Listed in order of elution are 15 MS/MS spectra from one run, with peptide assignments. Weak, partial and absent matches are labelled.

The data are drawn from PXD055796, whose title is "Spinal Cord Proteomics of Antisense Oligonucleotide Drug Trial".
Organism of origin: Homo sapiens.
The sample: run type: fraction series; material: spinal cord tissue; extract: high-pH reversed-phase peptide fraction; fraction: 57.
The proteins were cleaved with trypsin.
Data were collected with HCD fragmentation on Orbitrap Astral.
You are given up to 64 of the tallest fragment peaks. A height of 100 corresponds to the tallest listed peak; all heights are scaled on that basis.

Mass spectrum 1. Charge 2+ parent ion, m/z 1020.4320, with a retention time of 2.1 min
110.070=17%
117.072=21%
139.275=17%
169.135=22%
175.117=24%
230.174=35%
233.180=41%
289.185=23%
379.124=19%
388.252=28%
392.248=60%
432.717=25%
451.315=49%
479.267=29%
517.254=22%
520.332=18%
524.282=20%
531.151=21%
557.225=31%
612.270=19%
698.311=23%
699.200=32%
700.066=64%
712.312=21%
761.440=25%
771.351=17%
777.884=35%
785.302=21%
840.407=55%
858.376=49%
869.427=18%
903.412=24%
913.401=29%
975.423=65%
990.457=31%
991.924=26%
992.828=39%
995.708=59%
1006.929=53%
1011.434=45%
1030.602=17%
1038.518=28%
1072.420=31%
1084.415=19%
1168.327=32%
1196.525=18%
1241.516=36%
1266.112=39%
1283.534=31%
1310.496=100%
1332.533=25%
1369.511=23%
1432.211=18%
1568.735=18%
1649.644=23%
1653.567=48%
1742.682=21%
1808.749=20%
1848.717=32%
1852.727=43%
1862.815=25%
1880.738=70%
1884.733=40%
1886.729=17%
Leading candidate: unassigned
Observed mass: 2038.849 Da

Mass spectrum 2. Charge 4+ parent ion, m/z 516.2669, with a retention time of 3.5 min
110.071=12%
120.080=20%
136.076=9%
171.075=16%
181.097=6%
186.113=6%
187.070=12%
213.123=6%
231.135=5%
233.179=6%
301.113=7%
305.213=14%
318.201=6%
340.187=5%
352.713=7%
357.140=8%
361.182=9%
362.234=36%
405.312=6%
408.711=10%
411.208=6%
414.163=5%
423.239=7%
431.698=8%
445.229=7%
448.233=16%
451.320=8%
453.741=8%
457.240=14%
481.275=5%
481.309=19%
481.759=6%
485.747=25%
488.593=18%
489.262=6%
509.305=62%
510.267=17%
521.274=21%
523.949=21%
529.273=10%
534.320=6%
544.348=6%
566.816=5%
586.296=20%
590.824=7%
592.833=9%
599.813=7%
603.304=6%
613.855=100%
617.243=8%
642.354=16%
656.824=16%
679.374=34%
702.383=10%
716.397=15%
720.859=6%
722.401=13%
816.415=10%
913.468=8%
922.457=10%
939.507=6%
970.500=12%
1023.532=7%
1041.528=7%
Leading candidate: not identified
Observed mass: 2061.038 Da

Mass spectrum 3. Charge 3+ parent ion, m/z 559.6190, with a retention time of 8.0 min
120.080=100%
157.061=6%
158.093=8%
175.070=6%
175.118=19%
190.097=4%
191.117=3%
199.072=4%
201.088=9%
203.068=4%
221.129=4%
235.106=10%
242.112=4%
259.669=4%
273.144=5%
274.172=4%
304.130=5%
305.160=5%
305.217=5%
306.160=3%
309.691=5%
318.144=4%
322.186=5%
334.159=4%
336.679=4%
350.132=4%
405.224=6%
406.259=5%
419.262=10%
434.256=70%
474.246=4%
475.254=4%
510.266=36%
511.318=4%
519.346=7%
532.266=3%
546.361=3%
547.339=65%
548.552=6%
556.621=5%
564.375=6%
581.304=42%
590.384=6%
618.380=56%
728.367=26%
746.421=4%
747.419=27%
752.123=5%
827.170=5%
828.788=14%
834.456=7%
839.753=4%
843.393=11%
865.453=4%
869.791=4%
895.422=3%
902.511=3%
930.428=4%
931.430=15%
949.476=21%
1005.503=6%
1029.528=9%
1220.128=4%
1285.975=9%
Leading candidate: (+304.21)-ELAESDFASTFR
Estimated confidence: secure
Modified residues: a TMTpro tag on the N-terminus
Theoretical neutral mass: 1675.8378 Da
Bond coverage: 10 of 11
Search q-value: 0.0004
Species: Homo sapiens
Observed mass: 1675.835 Da
Stretches of unproven order: S9-T10
Ion assignments:
immonium F 120.080
b1+ 434.256
b2+ 547.339
b3+ 618.380
y5+ 581.304
y4+ 510.266
b4+ 747.419
y6+ 728.367
b6+ 949.476
y1+ 175.118
y7+ 843.393
internal AE 201.088
y1-NH3+ 158.093
b5+ 834.456
a2+ 519.346
internal SD-CO 175.070
a3+ 590.384
y3-H2O+ 405.224
y2-NH3+ 305.160
a1+ 406.259
y2+ 322.186
y8+ 930.428
internal SDF 350.132
internal SD 203.068

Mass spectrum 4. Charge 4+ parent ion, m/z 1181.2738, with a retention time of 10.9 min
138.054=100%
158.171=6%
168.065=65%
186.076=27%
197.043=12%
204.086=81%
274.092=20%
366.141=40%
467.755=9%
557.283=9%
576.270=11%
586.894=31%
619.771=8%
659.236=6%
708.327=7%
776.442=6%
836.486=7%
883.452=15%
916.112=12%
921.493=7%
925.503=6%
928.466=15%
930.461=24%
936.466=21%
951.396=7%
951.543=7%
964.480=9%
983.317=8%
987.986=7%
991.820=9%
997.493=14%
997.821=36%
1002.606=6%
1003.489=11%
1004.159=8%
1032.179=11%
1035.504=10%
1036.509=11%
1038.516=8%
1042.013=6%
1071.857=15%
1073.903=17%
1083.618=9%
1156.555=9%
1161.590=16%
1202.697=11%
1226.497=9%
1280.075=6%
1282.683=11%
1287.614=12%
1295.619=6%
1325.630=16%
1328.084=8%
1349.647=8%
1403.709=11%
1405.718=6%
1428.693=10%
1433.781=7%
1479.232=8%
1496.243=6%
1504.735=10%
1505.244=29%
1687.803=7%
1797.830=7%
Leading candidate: no confident match
Observed mass: 4721.066 Da

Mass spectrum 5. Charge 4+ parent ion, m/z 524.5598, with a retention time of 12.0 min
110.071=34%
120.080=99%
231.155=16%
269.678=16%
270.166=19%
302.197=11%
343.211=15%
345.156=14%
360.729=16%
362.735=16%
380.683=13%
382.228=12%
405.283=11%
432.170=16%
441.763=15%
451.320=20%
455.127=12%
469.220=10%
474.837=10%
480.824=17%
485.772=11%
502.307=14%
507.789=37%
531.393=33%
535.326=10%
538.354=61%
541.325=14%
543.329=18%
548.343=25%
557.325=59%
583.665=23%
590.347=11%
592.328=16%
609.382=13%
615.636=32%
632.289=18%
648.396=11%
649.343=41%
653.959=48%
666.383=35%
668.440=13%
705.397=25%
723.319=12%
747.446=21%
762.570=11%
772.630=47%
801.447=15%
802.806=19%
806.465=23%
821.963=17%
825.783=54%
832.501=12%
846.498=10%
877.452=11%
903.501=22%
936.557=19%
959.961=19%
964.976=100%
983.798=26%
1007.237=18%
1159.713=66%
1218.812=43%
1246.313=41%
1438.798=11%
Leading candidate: (+304.21)-LLHTMNVPSLFSK(+304.21)
Estimated confidence: secure
Modified residues: a TMTpro tag on the N-terminus and a TMTpro tag on K13
Theoretical neutral mass: 2094.2157 Da
Bond coverage: 6 of 12
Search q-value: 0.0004
Species: Homo sapiens
Observed mass: 2094.210 Da
Stretches of unproven order: L1-H3, T4-N6, P8-L10
Ion assignments:
immonium F 120.080
y2+ 538.354
b7++ 557.325
b6++ 507.789
immonium H 110.071
y10-H2O++ 705.397
y1+ 451.320
y2++ 269.678
y3++ 343.211
b5-H2O++ 441.763
y7++ 541.325
internal MNV 345.156
b3+ 668.440

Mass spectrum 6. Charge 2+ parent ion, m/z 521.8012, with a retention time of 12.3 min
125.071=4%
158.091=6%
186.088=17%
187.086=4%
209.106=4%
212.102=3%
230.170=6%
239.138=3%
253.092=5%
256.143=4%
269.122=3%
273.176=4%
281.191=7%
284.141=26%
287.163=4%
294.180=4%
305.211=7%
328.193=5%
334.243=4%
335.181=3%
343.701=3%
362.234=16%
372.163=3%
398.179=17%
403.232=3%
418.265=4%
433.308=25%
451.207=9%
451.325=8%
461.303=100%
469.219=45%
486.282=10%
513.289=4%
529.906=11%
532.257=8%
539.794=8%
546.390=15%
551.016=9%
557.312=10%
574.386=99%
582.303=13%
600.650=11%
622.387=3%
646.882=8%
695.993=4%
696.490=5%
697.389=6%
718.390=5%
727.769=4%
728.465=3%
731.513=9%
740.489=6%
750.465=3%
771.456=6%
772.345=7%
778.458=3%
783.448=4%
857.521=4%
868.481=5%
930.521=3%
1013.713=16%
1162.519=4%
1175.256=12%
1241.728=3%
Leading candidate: unidentified
Observed mass: 1041.588 Da

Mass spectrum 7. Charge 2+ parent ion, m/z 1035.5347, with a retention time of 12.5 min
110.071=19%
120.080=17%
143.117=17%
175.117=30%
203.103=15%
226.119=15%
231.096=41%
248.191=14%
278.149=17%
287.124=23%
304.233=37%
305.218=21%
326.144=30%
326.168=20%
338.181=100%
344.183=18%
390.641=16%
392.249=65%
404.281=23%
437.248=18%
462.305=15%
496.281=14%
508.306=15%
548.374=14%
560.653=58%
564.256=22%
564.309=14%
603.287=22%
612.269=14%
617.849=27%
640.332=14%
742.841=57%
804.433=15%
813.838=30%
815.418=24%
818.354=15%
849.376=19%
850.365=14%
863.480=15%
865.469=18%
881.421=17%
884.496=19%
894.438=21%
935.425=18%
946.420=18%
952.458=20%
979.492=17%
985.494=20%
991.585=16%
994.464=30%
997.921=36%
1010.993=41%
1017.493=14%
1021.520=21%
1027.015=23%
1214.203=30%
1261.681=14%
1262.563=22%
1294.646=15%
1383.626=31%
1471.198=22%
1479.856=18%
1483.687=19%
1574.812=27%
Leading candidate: (+304.21)-QSELESIQEVLGDYR
Estimated confidence: uncertain
Observed mass: 2069.055 Da
Ion assignments:
y2+ 338.181
y1+ 175.117
precursor-NH3++ 1027.015
y8+ 979.492

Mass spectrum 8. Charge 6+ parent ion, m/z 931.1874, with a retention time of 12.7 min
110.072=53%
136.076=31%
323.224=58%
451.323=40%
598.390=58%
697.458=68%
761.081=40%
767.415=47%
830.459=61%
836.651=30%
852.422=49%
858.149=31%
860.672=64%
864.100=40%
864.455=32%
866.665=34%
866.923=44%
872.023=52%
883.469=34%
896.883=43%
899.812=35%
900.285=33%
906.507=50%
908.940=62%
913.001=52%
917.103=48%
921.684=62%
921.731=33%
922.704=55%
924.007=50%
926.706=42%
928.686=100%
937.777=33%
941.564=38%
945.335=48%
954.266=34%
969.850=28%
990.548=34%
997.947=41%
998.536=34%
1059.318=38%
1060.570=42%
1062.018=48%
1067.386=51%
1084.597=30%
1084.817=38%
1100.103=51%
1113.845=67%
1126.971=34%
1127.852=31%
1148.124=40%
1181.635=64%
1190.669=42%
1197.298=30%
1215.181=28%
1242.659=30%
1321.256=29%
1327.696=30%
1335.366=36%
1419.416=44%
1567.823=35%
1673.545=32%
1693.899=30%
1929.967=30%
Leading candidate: none found
Observed mass: 5581.081 Da

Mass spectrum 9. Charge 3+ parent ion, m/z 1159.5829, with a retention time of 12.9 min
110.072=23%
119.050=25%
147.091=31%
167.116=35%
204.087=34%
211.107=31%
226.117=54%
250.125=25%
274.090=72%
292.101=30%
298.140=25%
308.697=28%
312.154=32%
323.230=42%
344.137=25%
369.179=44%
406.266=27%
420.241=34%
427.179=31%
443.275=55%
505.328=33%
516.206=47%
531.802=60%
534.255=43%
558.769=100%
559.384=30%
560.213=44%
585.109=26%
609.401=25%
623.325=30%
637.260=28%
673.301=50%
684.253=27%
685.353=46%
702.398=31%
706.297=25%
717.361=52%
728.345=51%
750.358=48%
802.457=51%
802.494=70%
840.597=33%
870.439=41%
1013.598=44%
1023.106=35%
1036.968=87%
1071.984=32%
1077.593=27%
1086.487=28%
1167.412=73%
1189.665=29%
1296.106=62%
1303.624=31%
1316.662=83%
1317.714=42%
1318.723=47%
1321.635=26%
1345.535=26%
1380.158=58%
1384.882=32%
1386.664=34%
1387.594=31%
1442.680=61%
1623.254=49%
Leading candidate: (+304.21)-DLAVVTQSAEAPAEEDLLGPNC(+57.02)YYDK(+304.21)
Estimated confidence: uncertain
Observed mass: 3475.727 Da
Ion assignments:
b5+ 802.494
y9++ 717.361
b10+ 1318.723
b7-H2O+ 1013.598
b1+ 420.241
a2+ 505.328
b9+ 1189.665

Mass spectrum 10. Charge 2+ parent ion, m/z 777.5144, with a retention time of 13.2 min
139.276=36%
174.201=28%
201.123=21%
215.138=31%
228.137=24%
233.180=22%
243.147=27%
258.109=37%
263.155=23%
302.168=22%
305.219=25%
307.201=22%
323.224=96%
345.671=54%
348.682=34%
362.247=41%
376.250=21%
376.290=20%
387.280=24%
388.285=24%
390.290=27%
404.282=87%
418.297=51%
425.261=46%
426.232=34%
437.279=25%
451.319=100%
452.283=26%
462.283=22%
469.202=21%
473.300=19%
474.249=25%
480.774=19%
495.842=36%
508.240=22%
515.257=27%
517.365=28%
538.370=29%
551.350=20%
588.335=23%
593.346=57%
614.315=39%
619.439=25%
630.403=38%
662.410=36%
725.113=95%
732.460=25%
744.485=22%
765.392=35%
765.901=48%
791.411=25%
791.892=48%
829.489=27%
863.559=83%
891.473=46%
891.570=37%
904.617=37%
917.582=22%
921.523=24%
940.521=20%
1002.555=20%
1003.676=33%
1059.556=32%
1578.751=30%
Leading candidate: (+304.21)-VFVQILVK(+304.21)
Estimated confidence: favoured
Observed mass: 1553.014 Da
Ion assignments:
y1+ 451.319
b1+ 404.282
y5+ 904.617
b5+ 891.570
y6+ 1003.676
a1+ 376.290
b2+ 551.350

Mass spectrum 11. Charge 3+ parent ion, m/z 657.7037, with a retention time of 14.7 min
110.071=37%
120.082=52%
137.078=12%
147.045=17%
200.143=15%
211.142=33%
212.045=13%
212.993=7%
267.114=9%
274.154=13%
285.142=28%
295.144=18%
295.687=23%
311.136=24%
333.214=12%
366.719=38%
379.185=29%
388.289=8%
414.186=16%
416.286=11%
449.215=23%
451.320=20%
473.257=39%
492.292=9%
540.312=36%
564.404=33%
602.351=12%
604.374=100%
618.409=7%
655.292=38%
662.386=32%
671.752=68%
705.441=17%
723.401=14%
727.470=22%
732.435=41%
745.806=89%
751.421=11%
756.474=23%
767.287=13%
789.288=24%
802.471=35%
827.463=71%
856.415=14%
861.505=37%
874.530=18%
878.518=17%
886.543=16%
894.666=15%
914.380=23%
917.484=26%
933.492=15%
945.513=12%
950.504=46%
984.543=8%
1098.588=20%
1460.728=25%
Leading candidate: (+304.21)-WLQAM(+15.99)FFYLK(+304.21)
Estimated confidence: secure
Modified residues: a TMTpro tag on the N-terminus, oxidation on M5 and a TMTpro tag on K10
Theoretical neutral mass: 1970.0985 Da
Bond coverage: 7 of 9
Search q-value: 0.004
Species: Homo sapiens
Observed mass: 1970.089 Da
Stretches of unproven order: W1-L2, A4-M5
Ion assignments:
b2+ 604.374
immonium F 120.082
b5+ 950.504
b3+ 732.435
y2+ 564.404
y3+ 727.470
y1+ 451.320
y4+ 874.530
b5-NH3+ 933.492

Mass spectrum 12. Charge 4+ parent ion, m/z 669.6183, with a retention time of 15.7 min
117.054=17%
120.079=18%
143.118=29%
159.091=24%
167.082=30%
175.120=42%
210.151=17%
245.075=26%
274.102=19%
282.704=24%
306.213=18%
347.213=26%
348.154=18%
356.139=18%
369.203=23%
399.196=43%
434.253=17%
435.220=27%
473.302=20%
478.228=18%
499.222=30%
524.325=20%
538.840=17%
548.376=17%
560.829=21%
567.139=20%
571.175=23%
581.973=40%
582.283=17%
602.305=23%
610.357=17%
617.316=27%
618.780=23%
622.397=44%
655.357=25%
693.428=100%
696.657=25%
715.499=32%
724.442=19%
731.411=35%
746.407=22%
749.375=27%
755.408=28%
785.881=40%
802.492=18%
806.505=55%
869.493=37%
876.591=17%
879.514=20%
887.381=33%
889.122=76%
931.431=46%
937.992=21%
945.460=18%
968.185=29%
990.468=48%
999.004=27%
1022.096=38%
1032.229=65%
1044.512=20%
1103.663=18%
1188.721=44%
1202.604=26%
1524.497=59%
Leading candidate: (+304.21)-FGLALAVAGGVVNSALYNVDAGHR
Estimated confidence: probable
Modified residues: a TMTpro tag on the N-terminus
Theoretical neutral mass: 2674.4516 Da
Bond coverage: 8 of 23
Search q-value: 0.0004
Species: Homo sapiens
Observed mass: 2674.444 Da
Stretches of unproven order: F1-L3, A6-N13, S14-A15, Y17-A21, G22-H23
Ion assignments:
b4+ 693.428
b5+ 806.505
y8+ 931.431
b3+ 622.397
y1+ 175.120
y14-NH3++ 749.375
y11+ 1202.604
y3+ 369.203
y9+ 1044.512
immonium F 120.079

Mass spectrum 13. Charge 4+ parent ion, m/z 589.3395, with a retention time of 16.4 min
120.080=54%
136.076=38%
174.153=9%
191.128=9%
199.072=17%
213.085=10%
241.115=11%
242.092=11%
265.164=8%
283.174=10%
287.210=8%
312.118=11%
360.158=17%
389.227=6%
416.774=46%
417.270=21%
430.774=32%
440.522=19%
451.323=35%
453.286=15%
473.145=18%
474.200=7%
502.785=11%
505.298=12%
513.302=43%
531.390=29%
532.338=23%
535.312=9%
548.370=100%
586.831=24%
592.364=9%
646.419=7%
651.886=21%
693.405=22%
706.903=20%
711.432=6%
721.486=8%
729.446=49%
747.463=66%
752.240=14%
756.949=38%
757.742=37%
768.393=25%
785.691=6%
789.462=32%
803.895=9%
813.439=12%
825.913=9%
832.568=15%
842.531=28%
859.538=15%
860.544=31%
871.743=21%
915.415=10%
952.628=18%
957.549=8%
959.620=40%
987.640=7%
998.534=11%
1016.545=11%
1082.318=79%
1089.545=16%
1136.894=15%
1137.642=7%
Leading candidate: (+304.21)-LEELVHFLQVMYPK(+304.21)
Estimated confidence: secure
Modified residues: a TMTpro tag on the N-terminus and a TMTpro tag on K14
Theoretical neutral mass: 2353.3365 Da
Bond coverage: 8 of 13
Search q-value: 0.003
Species: Homo sapiens
Observed mass: 2353.329 Da
Stretches of unproven order: L1-L4, V5-H6, Q9-V10
Ion assignments:
y2+ 548.370
immonium F 120.080
b6++ 513.302
b10++ 756.949
immonium Y 136.076
y1+ 451.323
b4+ 789.462
b7++ 586.831
y6++ 535.312
y3+ 711.432

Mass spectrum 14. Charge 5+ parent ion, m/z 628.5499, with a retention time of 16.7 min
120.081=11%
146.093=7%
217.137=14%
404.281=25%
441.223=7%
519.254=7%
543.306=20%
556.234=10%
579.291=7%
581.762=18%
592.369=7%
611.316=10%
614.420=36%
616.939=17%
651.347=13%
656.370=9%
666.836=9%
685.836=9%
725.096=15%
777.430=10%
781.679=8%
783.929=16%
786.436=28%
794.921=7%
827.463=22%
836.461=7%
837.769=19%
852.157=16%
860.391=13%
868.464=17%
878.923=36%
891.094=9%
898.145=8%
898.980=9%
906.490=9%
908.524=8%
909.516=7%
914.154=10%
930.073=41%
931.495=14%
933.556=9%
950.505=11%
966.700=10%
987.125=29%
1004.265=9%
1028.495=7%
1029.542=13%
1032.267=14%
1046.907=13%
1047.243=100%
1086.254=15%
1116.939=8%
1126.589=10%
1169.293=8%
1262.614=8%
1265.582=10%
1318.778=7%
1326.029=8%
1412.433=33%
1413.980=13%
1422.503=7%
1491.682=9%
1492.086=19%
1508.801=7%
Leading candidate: (+304.21)-VPIPWVSGTSASTPVFGGILSLINEHR
Estimated confidence: uncertain
Observed mass: 3137.713 Da
Ion assignments:
b3+ 614.420
b1+ 404.281
y7+ 868.464
precursor+++ 1046.907
immonium F 120.081
y3+ 441.223

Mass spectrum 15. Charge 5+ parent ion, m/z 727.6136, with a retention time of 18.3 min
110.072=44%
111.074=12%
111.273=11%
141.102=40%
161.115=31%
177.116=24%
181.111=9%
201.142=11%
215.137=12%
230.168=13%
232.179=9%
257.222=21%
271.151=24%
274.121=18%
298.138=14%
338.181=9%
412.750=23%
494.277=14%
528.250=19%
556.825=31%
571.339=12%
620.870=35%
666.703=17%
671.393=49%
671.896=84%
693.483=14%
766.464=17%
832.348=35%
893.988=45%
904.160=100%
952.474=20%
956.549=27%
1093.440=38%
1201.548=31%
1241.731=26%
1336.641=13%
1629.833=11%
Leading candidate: no reliable match
Observed mass: 3633.032 Da